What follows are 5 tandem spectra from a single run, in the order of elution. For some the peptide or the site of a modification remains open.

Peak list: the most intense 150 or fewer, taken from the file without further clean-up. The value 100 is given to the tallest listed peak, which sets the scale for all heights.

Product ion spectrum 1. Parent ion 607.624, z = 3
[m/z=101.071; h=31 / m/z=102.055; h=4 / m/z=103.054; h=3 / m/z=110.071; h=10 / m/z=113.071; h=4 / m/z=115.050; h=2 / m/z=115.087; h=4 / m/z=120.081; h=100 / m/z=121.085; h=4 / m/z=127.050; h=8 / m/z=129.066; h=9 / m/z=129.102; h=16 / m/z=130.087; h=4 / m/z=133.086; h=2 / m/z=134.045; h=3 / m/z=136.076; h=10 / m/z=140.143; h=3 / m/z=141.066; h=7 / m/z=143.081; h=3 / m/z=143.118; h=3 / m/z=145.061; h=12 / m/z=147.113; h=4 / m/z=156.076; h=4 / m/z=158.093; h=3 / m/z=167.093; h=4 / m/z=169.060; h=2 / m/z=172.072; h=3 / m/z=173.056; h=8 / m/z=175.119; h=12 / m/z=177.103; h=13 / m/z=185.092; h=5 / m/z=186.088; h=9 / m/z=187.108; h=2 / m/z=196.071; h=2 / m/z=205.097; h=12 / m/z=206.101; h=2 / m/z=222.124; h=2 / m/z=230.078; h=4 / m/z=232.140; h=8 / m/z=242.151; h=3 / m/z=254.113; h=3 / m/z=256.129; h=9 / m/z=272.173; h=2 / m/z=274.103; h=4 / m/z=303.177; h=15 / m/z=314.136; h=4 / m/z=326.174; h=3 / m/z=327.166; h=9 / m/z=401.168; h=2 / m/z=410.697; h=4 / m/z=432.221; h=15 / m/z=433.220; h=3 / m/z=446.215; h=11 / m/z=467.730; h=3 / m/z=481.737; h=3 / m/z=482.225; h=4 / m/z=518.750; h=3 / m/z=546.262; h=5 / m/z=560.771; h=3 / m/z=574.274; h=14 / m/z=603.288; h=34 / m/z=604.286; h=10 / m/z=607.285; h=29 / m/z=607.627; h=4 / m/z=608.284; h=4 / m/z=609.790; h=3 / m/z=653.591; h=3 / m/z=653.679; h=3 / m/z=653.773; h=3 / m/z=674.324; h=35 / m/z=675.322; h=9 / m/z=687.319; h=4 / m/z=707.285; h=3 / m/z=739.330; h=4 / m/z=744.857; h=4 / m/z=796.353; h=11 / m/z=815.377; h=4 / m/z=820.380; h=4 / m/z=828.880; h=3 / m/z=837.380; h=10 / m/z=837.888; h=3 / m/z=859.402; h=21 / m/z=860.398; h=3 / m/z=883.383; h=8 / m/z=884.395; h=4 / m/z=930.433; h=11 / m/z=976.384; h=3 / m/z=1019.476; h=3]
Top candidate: FGQGVH[Carbamidomethyl]HAAGQAGNEAGR
Confidence in the match: unlikely, 35%
Runners-up: FGQGVHH[Carbamidomethyl]AAGQAGNEAGR [unlikely, 35%]; anything else [unlikely, 30%]
Fragment annotation, assuming the first: 175.119 (y1); 232.140 (y2); 303.177 (y3); 432.221 (y4); 546.262 (y5); 603.288 (y6); 674.324 (y7); 859.402 (y9); 930.433 (y10); 744.857 (y15^2); 205.097 (b2); 820.380 (b7); 410.697 (b7^2); 446.215 (b8^2); 481.737 (b9^2); 1019.476 (b10); 574.274 (b11^2); 609.790 (b12^2); 158.093 (y1-NH3); 560.771 (y12-H2O^2); 828.880 (y17-NH3^2); 177.103 (a2); 607.627 (prec^3); 115.087 (int(AA-CO)); 129.066 (int(AG)); 143.081 (int(AA)); 172.072 (int(GN)); 186.088 (int(GQ)); 101.071 (imm Q); 102.055 (imm E); 110.071 (imm H); 120.081 (imm F); 121.085 (imm F 13C); 206.101 (b2 13C); 433.220 (y4 13C); 604.286 (y6 13C); 675.322 (y7 13C); 860.398 (y9 13C)

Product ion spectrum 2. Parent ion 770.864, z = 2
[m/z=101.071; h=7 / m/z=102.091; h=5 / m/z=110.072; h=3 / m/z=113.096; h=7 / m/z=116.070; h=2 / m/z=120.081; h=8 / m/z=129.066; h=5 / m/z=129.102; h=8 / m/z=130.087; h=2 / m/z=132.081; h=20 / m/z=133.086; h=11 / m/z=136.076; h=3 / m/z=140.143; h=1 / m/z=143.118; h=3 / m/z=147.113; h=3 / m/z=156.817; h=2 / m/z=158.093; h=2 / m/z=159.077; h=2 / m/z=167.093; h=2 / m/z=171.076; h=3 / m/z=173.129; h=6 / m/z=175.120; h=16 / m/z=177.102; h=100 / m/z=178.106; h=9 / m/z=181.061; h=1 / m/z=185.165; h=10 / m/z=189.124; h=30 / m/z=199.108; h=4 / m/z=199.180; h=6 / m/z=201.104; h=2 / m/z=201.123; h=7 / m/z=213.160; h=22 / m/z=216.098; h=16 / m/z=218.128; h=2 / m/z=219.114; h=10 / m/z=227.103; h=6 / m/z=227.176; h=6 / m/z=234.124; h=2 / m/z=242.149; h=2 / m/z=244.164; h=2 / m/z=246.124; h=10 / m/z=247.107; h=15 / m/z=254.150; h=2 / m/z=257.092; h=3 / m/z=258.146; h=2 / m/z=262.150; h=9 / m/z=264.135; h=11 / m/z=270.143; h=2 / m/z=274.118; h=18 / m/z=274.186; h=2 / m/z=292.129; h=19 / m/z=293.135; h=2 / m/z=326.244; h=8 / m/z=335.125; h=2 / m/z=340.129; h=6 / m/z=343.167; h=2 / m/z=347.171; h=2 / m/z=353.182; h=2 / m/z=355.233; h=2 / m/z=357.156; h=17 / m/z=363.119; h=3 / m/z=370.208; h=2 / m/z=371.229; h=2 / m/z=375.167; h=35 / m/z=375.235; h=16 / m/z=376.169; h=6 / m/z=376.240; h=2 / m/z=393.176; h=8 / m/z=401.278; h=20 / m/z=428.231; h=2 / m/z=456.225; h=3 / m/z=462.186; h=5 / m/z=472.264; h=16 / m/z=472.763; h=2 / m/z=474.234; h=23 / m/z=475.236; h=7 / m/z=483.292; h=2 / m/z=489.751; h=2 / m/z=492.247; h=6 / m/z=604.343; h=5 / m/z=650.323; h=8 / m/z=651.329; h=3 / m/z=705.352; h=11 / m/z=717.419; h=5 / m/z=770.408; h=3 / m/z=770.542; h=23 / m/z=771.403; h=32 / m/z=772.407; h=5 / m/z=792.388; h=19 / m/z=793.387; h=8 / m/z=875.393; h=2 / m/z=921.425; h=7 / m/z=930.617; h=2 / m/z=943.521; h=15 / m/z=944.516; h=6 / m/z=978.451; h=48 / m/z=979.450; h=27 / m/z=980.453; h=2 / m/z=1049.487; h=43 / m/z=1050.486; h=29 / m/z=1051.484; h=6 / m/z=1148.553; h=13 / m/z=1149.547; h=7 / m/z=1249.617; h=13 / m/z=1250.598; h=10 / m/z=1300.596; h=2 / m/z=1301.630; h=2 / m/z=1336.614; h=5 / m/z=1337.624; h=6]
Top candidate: [Carbamidomethyl]-FSTVAGESGSADTVR
Confidence in the match: likely, 70%
Runners-up: anything else [unlikely, 30%]
Fragment annotation: 175.120 (y1); 274.186 (y2); 375.235 (y3); 705.352 (y7); 353.182 (y7^2); 792.388 (y8); 921.425 (y9); 978.451 (y10); 1049.487 (y11); 1148.553 (y12); 1249.617 (y13); 292.129 (b2); 393.176 (b3); 492.247 (b4); 158.093 (y1-NH3); 274.118 (b2-H2O); 375.167 (b3-H2O); 474.234 (b4-H2O); 875.393 (b9-H2O); 177.102 (a1); 264.135 (a2); 101.071 (int(AG-CO)); 129.066 (int(AG)); 159.077 (int(SA)); 173.129 (int(TV-CO)); 201.123 (int(TV)); 216.098 (int(GSA)); 120.081 (imm F); 178.106 (a1 13C); 293.135 (b2 13C); 376.169 (b3-H2O 13C); 376.240 (y3 13C); 475.236 (b4-H2O 13C); 793.387 (y8 13C); 979.450 (y10 13C); 980.453 (y10 13C2); 1050.486 (y11 13C); 1051.484 (y11 13C2); 1149.547 (y12 13C)

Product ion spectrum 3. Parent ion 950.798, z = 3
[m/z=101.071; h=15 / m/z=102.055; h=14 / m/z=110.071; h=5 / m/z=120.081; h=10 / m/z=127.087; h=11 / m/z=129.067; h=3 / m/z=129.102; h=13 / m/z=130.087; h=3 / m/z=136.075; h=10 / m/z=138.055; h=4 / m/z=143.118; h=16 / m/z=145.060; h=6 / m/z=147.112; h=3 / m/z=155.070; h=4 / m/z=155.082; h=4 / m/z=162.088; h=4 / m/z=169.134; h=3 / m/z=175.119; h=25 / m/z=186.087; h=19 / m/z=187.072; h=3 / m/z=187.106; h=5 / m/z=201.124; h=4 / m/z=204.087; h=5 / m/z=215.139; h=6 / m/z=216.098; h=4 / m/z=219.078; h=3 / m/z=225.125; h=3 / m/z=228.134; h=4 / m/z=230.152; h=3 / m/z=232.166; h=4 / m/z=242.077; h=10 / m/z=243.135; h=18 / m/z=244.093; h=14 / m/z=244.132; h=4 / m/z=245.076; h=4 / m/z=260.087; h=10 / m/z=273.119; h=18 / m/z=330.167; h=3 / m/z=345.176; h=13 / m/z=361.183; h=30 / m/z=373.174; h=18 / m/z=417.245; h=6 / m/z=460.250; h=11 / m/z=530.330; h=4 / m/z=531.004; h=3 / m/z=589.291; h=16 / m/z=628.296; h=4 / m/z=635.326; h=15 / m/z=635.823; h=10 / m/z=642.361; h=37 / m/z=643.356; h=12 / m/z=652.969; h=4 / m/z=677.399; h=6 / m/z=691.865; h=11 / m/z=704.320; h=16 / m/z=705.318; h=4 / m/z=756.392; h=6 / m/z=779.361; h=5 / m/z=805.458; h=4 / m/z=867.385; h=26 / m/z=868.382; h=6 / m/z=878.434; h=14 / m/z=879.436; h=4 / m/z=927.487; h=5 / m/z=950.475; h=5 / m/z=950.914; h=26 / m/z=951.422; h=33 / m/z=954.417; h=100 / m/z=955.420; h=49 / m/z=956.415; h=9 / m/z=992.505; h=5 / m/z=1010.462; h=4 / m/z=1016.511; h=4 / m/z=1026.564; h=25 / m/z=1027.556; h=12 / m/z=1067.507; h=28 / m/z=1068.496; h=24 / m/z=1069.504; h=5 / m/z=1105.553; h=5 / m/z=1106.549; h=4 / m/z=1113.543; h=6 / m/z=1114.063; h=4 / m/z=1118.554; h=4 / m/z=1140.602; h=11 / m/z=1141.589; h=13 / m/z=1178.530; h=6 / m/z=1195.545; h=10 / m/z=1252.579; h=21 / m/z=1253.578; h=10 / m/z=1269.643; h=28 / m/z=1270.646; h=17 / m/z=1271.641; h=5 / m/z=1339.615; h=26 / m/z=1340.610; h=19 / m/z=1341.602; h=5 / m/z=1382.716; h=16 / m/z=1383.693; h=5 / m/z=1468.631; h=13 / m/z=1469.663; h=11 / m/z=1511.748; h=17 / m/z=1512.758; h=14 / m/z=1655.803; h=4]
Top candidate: DSGILRPSTVNELESGQISYDEVGER
Confidence in the match: confident, 99%
Runners-up: none
Calculated mass: 2849.3679 Da
Intensity explained: 72%
Bond coverage: 19 of 25
Source protein: Desmoplakin (DSP, P15924)
Organism: Homo sapiens
Termini: one end was not made by the enzyme
Fragment annotation: 175.119 (y1); 361.183 (y3); 460.250 (y4); 589.291 (y5); 704.320 (y6); 867.385 (y7); 954.417 (y8); 1067.507 (y9); 1195.545 (y10); 1252.579 (y11); 1339.615 (y12); 1468.631 (y13); 260.087 (b3); 373.174 (b4); 642.361 (b6); 927.487 (b9); 1026.564 (b10); 1140.602 (b11); 1269.643 (b12); 635.326 (b12^2); 1382.716 (b13); 691.865 (b13^2); 1511.748 (b14); 756.392 (b14^2); 1655.803 (b16); 992.505 (b19^2); 1178.530 (y10-NH3); 242.077 (b3-H2O); 345.176 (a4); 145.060 (int(SG)); 186.087 (int(GQ)); 187.072 (int(GE)); 201.124 (int(TV)); 215.139 (int(EL-CO)); 216.098 (int(NE-CO)); 225.125 (int(EL-H2O)); 243.135 (int(EL)); 244.093 (int(NE)); 245.076 (int(DE)); 273.119 (int(SGQ)); 330.167 (int(LES)); 628.296 (int(PSTVNE)); 101.071 (imm Q); 102.055 (imm E); 136.075 (imm Y); 635.823 (b12^2 13C); 705.318 (y6 13C); 868.382 (y7 13C); 955.420 (y8 13C); 956.415 (y8 13C2); 1253.578 (y11 13C); 1270.646 (b12 13C); 1271.641 (b12 13C2); 1340.610 (y12 13C); 1341.602 (y12 13C2); 1512.758 (b14 13C)

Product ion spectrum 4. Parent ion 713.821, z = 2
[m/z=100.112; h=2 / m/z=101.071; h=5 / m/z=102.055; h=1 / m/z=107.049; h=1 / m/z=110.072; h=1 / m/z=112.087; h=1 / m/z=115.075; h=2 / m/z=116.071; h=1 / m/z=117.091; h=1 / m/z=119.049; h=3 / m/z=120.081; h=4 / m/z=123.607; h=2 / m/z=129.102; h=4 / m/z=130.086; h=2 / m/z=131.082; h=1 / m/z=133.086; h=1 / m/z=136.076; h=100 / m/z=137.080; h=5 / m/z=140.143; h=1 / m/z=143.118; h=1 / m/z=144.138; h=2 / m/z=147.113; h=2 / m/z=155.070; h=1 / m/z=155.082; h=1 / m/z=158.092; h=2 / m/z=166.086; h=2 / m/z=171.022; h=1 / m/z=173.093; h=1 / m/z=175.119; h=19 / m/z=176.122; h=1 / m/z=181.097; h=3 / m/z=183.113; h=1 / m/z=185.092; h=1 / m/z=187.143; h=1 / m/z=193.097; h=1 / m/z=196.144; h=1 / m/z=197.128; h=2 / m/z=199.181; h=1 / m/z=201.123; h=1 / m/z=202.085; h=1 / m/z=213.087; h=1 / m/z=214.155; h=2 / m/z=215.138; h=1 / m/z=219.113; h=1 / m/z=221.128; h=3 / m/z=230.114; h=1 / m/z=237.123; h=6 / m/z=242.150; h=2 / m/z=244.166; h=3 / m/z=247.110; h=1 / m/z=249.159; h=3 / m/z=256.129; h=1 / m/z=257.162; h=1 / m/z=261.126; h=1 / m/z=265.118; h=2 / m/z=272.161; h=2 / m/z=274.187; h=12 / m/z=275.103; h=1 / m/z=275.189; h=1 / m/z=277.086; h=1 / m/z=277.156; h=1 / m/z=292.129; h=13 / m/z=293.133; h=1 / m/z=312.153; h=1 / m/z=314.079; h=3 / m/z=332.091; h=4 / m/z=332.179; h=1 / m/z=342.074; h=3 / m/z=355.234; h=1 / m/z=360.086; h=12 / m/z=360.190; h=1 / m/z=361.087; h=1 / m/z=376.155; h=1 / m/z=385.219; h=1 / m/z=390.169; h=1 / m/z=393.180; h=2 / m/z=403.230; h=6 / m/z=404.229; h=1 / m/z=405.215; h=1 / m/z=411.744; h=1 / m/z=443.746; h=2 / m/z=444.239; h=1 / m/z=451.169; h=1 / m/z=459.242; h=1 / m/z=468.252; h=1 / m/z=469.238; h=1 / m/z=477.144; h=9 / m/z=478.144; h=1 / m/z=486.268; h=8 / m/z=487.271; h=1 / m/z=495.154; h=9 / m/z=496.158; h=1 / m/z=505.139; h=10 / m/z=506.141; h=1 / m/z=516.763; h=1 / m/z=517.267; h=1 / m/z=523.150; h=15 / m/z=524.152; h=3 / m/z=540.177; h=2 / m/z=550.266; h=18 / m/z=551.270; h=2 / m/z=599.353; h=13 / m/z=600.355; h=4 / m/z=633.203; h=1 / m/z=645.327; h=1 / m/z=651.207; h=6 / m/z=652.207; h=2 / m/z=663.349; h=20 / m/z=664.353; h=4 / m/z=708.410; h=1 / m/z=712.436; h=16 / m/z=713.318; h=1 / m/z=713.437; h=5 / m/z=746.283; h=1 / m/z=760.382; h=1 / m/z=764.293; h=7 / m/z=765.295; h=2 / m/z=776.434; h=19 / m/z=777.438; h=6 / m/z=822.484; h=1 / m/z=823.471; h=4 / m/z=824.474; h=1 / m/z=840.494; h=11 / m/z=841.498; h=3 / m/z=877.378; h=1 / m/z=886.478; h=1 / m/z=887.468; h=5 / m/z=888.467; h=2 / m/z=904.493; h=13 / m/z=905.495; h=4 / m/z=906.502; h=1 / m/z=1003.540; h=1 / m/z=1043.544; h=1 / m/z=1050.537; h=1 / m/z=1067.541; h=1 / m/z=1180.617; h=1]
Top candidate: C[Pyro-carbamidomethyl]DTYQLIM[Oxidation]EVR
Confidence in the match: likely, 70%
Runners-up: anything else [unlikely, 30%]
Fragment annotation: 175.119 (y1); 274.187 (y2); 403.230 (y3); 550.266 (y4); 663.349 (y5); 332.179 (y5^2); 776.434 (y6); 904.493 (y7); 360.086 (b3); 523.150 (b4); 651.207 (b5); 764.293 (b6); 877.378 (b7); 158.092 (y1-NH3); 257.162 (y2-NH3); 385.219 (y3-H2O); 486.268 (y4-CH4SO); 599.353 (y5-CH4SO); 712.436 (y6-CH4SO); 840.494 (y7-CH4SO); 886.478 (y7-H2O); 887.468 (y7-NH3); 443.746 (y7-H2O^2); 444.239 (y7-NH3^2); 1050.537 (y8-NH3); 342.074 (b3-H2O); 505.139 (b4-H2O); 633.203 (b5-H2O); 746.283 (b6-H2O); 332.091 (a3); 495.154 (a4); 214.155 (int(QL-CO)); 237.123 (int(TY-CO)); 242.150 (int(QL)); 247.110 (int(TY-H2O)); 261.126 (int(IM[Oxidation])); 265.118 (int(TY)); 277.086 (int(M[Oxidation]E)); 292.129 (int(YQ)); 355.234 (int(QLI)); 376.155 (int(M[Oxidation]EV)); 390.169 (int(IM[Oxidation]E)); 393.180 (int(TYQ)); 405.215 (int(YQL)); 101.071 (imm Q); 102.055 (imm E); 112.087 (imm R-NH3); 136.076 (imm Y); 137.080 (imm Y 13C); 176.122 (y1 13C); 275.189 (y2 13C); 293.133 (int(YQ) 13C); 361.087 (b3 13C); 404.229 (y3 13C); 487.271 (y4-CH4SO 13C); 496.158 (a4 13C); 506.141 (b4-H2O 13C); 524.152 (b4 13C); 551.270 (y4 13C); 600.355 (y5-CH4SO 13C); 652.207 (b5 13C); 664.353 (y5 13C); 713.437 (y6-CH4SO 13C); 765.295 (b6 13C); 777.438 (y6 13C); 841.498 (y7-CH4SO 13C); 888.467 (y7-NH3 13C); 905.495 (y7 13C); 906.502 (y7 13C2)

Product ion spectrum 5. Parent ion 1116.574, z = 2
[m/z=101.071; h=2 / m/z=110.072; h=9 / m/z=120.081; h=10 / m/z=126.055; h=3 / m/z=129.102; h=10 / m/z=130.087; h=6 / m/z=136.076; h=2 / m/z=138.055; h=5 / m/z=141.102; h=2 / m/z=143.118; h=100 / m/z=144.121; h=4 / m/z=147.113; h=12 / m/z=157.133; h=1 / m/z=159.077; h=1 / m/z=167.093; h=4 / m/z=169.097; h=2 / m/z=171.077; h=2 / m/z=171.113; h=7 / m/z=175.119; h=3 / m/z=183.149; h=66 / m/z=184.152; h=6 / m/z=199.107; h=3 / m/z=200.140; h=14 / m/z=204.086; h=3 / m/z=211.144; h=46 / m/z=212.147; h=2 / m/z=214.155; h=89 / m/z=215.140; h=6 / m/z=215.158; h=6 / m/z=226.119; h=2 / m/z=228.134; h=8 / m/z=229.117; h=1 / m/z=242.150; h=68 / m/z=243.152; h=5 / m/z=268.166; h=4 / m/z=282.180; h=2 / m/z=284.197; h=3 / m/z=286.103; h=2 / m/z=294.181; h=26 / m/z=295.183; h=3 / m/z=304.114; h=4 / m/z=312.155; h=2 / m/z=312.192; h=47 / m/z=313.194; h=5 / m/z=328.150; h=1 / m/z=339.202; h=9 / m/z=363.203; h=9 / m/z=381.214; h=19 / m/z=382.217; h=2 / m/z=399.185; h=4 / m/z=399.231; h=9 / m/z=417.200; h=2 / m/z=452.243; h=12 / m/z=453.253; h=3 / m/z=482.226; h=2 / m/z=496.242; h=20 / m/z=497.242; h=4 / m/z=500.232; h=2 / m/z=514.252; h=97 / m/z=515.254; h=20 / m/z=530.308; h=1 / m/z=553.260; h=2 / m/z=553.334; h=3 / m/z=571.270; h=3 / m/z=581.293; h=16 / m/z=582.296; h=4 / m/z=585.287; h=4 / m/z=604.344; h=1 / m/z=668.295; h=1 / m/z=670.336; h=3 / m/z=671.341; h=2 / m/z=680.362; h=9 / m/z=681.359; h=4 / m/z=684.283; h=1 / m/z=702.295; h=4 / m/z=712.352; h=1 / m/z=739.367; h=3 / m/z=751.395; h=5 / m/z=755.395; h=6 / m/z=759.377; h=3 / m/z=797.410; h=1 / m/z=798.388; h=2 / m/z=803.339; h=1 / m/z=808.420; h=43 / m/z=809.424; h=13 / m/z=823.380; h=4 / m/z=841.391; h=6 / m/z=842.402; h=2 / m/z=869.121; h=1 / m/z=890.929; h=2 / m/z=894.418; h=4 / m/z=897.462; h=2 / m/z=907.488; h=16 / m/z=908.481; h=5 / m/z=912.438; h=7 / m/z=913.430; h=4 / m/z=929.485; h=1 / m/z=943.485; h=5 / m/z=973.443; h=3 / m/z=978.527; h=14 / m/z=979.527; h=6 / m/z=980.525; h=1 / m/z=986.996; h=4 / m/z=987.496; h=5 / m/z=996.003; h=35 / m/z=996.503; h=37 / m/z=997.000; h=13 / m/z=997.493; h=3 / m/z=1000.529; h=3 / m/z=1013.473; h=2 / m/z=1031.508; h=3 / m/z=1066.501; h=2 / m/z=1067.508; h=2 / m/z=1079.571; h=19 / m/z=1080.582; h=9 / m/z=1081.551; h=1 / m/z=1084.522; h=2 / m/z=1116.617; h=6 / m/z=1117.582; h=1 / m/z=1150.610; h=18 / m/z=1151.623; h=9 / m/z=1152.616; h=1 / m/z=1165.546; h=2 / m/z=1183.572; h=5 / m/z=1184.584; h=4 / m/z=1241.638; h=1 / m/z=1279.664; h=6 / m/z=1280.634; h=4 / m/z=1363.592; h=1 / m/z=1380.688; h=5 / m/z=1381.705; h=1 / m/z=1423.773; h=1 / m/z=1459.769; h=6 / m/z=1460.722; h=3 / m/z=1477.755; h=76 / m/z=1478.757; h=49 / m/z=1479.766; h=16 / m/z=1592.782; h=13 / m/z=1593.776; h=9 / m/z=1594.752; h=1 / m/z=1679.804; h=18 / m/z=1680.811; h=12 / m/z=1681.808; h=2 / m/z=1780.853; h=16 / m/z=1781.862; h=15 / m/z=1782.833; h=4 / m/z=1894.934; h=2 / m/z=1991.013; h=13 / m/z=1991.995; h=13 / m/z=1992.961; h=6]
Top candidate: [Carbamidomethyl]-LAPITSDPTEATAVGAVEASFK
Confidence in the match: probable, 85%
Runners-up: anything else [unlikely, 15%]
Calculated mass: 2231.1321 Da
Intensity explained: 83%
Bond coverage: 19 of 21
Source protein: Pyruvate kinase PKM (PKM, P14618)
Organism: Homo sapiens
Fragment annotation: 147.113 (y1); 294.181 (y2); 381.214 (y3); 581.293 (y5); 680.362 (y6); 751.395 (y7); 808.420 (y8); 907.488 (y9); 978.527 (y10); 1079.571 (y11); 1150.610 (y12); 1279.664 (y13); 1477.755 (y15); 1592.782 (y16); 1679.804 (y17); 1780.853 (y18); 890.929 (y18^2); 1991.013 (y20); 996.003 (y20^2); 171.113 (b1); 242.150 (b2); 339.202 (b3); 553.334 (b5); 755.395 (b7); 129.102 (y1-H2O); 130.087 (y1-NH3); 363.203 (y3-H2O); 1460.722 (y15-NH3); 986.996 (y20-H2O^2); 143.118 (a1); 214.155 (a2); 141.102 (int(AP-CO)); 159.077 (int(AS)); 169.097 (int(AP)); 183.149 (int(PI-CO)); 199.107 (int(PT)); 211.144 (int(PI)); 215.140 (int(IT)); 228.134 (int(AVG)); 229.117 (int(VE)); 282.180 (int(API)); 286.103 (int(TSD-H2O)); 304.114 (int(TSD)); 312.192 (int(PIT)); 328.150 (int(PTE)); 399.185 (int(PTEA)); 417.200 (int(ITSD)); 500.232 (int(PTEAT)); 514.252 (int(PITSD)); 571.270 (int(PTEATA)); 120.081 (imm F); 144.121 (a1 13C); 184.152 (int(PI-CO) 13C); 212.147 (int(PI) 13C); 215.158 (a2 13C); 243.152 (b2 13C); 295.183 (y2 13C); 313.194 (int(PIT) 13C); 382.217 (y3 13C); 515.254 (int(PITSD) 13C); 582.296 (y5 13C); 681.359 (y6 13C); 809.424 (y8 13C); 979.527 (y10 13C); 980.525 (y10 13C2); 987.496 (y20-H2O^2 13C); 996.503 (y20^2 13C); 997.000 (y20^2 13C2); 997.493 (y20^2 13C3); 1080.582 (y11 13C); 1151.623 (y12 13C); 1152.616 (y12 13C2); 1478.757 (y15 13C); 1479.766 (y15 13C2); 1593.776 (y16 13C); 1680.811 (y17 13C); 1681.808 (y17 13C2); 1781.862 (y18 13C)

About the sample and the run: The sample derives from Homo sapiens. Sample details: material: skin stratum corneum (tape strip); clinical group: actinic keratosis lesion. The digesting enzyme was trypsin. Instrument: Q Exactive, HCD.